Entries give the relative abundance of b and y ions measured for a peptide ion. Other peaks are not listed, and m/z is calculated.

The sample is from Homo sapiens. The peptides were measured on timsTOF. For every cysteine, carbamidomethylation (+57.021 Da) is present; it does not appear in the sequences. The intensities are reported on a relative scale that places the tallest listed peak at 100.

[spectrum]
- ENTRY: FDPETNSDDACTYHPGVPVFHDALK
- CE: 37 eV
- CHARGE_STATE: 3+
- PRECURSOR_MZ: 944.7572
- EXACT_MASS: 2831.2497
(263.103,60) b(2)
(360.155,52) b(3)
(463.758,87) y(8)^2
(489.198,43) b(4)
(590.246,28) b(5)
(590.330,68) y(11)^2
(704.289,52) b(6)
(730.388,38) y(6)
(790.915,56) y(14)^2
(791.321,53) b(7)
(827.310,42) b(14)^2
(906.348,32) b(8)
(906.448,34) y(16)^2
(926.509,32) y(8)
(953.881,49) b(17)^2
(1021.375,60) b(9)
(1021.475,100) y(18)^2
(1064.991,79) y(19)^2
(1092.412,23) b(10)
(1122.013,61) y(20)^2
(1172.537,51) y(21)^2
(1179.652,61) y(11)
(1237.058,89) y(22)^2
(1285.584,69) y(23)^2
(1343.579,79) b(24)^2
(1653.612,40) b(14)

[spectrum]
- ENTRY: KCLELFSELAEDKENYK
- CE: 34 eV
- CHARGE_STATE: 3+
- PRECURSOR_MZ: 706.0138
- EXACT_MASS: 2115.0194
(289.133,40) b(2)
(310.176,66) y(2)
(424.219,23) y(3)
(439.726,52) b(7)^2
(463.217,100) y(7)^2
(498.735,25) y(8)^2
(504.247,24) b(8)^2
(531.260,24) b(4)
(553.262,32) y(4)
(555.277,69) y(9)^2
(560.789,50) b(9)^2
(644.344,84) b(5)
(663.315,57) y(11)^2
(681.357,39) y(5)
(718.342,27) b(12)^2
(736.849,24) y(12)^2
(791.412,37) b(6)
(793.391,61) y(13)^2
(796.384,29) y(6)
(846.911,29) b(14)^2
(857.912,39) y(14)^2
(878.444,25) b(7)
(903.933,16) b(15)^2
(914.454,32) y(15)^2
(925.426,42) y(7)
(985.464,24) b(16)^2
(994.469,42) y(16)^2
(996.463,13) y(8)
(1007.487,14) b(8)
(1109.547,26) y(9)
(1120.571,25) b(9)
(1191.608,14) b(10)
(1238.590,36) y(10)
(1325.622,24) y(11)
(1472.690,18) y(12)
(1585.774,19) y(13)

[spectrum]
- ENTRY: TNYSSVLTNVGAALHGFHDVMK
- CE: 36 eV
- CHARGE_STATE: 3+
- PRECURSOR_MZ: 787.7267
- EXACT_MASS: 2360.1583
(379.161,71) b(3)
(466.193,13) b(4)
(492.249,21) y(4)
(553.225,31) b(5)
(613.311,31) y(11)^2
(641.822,52) y(12)^2
(652.294,48) b(6)
(748.377,25) y(14)^2
(776.376,22) y(6)
(798.901,100) y(15)^2
(833.397,28) y(7)
(855.443,41) y(16)^2
(904.977,28) y(17)^2
(948.493,76) y(18)^2
(970.456,20) y(8)
(992.009,52) y(19)^2
(1073.541,45) y(20)^2
(1130.563,35) y(21)^2
(1136.558,35) b(11)
(1154.578,29) y(10)
(1207.595,30) b(12)
(1282.636,21) y(12)
(1391.717,14) b(14)

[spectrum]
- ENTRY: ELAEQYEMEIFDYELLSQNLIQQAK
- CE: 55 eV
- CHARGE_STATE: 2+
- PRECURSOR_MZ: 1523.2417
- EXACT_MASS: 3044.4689
(346.208,100) y(3)
(443.214,50) b(4)
(474.267,63) y(4)
(571.272,72) b(5)
(587.351,37) y(5)
(734.336,83) b(6)
(814.478,56) y(7)
(942.537,60) y(8)
(1029.569,89) y(9)
(1123.461,88) b(9)
(1142.653,68) y(10)
(1236.545,29) b(10)
(1255.737,29) y(11)
(1384.779,76) y(12)
(1661.704,39) b(13)

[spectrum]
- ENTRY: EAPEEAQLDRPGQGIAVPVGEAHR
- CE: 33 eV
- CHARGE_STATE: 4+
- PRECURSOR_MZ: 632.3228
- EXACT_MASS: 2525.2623
(201.087,49) b(2)
(383.204,38) y(7)^2
(427.182,53) b(4)
(569.279,100) y(5)
(570.270,65) b(10)^2
(668.347,38) y(6)
(755.321,28) b(7)
(765.400,32) y(7)
(864.469,28) y(8)
(886.482,49) y(17)^2
(1050.551,20) y(20)^2

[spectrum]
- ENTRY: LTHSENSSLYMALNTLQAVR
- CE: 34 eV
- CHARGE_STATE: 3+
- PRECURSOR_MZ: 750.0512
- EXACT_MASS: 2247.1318
(345.224,45) y(3)
(439.230,45) b(4)
(473.283,48) y(4)
(558.813,41) y(10)^2
(566.767,80) b(10)^2
(568.273,16) b(5)
(586.367,90) y(5)
(632.287,47) b(11)^2
(667.806,88) b(12)^2
(682.315,38) b(6)
(687.415,37) y(6)
(769.348,15) b(7)
(801.458,100) y(7)
(888.435,74) b(16)^2
(914.542,33) y(8)
(952.465,19) b(17)^2
(969.464,31) b(9)
(985.579,23) y(9)
(987.983,45) b(18)^2
(1116.619,18) y(10)
(1132.527,39) b(10)
(1263.567,28) b(11)
(1334.604,22) b(12)

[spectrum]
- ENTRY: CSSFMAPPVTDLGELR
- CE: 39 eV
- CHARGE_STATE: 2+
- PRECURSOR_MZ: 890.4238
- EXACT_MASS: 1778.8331
(248.070,10) b(2)
(335.102,28) b(3)
(482.170,29) b(4)
(587.351,21) y(5)
(613.211,19) b(5)
(684.248,30) b(6)
(702.378,38) y(6)
(781.301,7) b(7)
(803.426,15) y(7)
(999.547,6) y(9)
(1078.470,8) b(10)
(1096.600,100) y(10)
(1167.637,26) y(11)
(1298.677,17) y(12)
(1445.746,14) y(13)
(1532.778,6) y(14)
(1605.729,9) b(15)

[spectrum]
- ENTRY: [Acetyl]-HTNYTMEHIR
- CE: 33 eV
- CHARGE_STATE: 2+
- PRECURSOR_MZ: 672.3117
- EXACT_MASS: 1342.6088
(281.124,66) b(2)
(395.167,90) b(3)
(425.262,52) y(3)
(554.305,45) y(4)
(558.231,25) b(4)
(659.278,76) b(5)
(685.345,47) y(5)
(786.393,100) y(6)
(949.456,90) y(7)
(1063.499,75) y(8)
(1164.547,22) y(9)
(1169.504,47) b(9)

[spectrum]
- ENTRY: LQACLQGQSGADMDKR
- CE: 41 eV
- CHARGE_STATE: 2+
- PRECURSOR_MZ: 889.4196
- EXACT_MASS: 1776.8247
(313.187,37) b(3)
(418.241,58) y(3)
(473.218,39) b(4)
(549.281,43) y(4)
(664.308,56) y(5)
(714.360,58) b(6)
(771.382,56) b(7)
(792.367,64) y(7)
(879.399,50) y(8)
(899.440,100) b(8)
(986.472,24) b(9)
(1007.457,44) y(9)
(1064.479,29) y(10)
(1114.531,30) b(11)
(1192.537,16) y(11)
(1305.622,40) y(12)
(1465.652,44) y(13)
(1475.625,38) b(14)

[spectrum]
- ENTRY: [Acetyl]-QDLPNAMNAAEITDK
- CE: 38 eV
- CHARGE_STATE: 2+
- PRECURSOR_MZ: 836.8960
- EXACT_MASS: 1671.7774
(363.187,32) y(3)
(399.187,100) b(3)
(476.271,65) y(4)
(605.314,31) y(5)
(610.283,38) b(5)
(676.351,29) y(6)
(681.320,35) b(6)
(747.388,54) y(7)
(812.361,29) b(7)
(861.431,19) y(8)
(992.472,41) y(9)
(1063.509,20) y(10)
(1177.552,53) y(11)
(1197.521,39) b(11)
(1274.604,43) y(12)
(1526.679,15) b(14)

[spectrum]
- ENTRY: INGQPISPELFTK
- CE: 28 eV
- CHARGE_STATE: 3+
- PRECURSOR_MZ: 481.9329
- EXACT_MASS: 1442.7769
(411.224,88) y(7)^2
(510.267,100) b(5)
(608.832,81) y(11)^2
(623.351,42) b(6)
(637.356,52) y(5)
(821.440,81) y(7)

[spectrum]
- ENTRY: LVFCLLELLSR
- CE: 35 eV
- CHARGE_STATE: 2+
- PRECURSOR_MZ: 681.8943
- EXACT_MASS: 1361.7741
(213.160,27) b(2)
(262.151,37) y(2)
(360.228,33) b(3)
(375.235,26) y(3)
(488.319,43) y(4)
(520.259,80) b(4)
(617.362,47) y(5)
(633.343,23) b(5)
(730.446,100) y(6)
(746.427,36) b(6)
(843.530,35) y(7)
(875.470,24) b(7)
(988.554,10) b(8)
(1003.560,60) y(8)
(1150.629,33) y(9)
(1249.697,49) y(10)

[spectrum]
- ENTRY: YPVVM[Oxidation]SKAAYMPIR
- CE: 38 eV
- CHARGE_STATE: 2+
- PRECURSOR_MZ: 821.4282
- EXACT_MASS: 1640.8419
(288.203,9) y(2)
(679.360,6) y(5)
(750.397,6) y(6)
(821.423,31) b(7)
(821.434,100) y(7)
(1183.596,13) y(10)
(1257.601,7) b(11)
(1354.653,5) b(12)

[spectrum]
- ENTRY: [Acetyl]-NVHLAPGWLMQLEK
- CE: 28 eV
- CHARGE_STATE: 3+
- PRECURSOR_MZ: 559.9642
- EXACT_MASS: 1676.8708
(381.215,100) y(6)^2
(506.272,41) b(4)
(515.777,89) b(9)^2
(648.339,46) y(5)
(731.383,64) b(7)
(761.416,34) y(13)^2
(761.423,48) y(6)
(1030.547,23) b(9)